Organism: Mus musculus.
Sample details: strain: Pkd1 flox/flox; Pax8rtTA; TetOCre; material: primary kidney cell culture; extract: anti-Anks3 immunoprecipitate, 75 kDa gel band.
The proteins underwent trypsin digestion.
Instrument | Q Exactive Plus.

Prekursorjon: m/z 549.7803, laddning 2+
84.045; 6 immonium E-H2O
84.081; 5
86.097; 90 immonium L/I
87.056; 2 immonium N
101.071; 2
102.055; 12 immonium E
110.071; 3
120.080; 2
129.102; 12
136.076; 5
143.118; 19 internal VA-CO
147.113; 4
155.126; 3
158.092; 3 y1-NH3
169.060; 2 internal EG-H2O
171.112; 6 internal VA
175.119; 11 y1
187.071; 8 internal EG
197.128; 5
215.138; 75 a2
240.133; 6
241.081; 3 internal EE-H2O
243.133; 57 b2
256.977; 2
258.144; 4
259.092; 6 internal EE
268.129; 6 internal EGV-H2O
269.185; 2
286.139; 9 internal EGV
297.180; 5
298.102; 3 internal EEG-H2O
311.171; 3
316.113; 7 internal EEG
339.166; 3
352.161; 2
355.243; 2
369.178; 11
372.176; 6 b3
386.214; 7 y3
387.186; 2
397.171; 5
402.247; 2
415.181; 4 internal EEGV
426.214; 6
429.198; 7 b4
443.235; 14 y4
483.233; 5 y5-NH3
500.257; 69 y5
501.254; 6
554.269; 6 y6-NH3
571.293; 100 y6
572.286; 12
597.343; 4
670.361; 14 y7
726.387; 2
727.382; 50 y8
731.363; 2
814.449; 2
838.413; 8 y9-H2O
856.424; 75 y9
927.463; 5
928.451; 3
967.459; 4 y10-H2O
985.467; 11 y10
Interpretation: LEEGVAGGPNR
Probability correct: 0.99
Mods: none | Molecular formula: C45H75N15O17 | Monoisotopic mass: 1097.5465 Da | Backbone bonds with an ion: 9 of 10 | Protein's organism: Mus musculus | Stretches of unproven order: P9-N10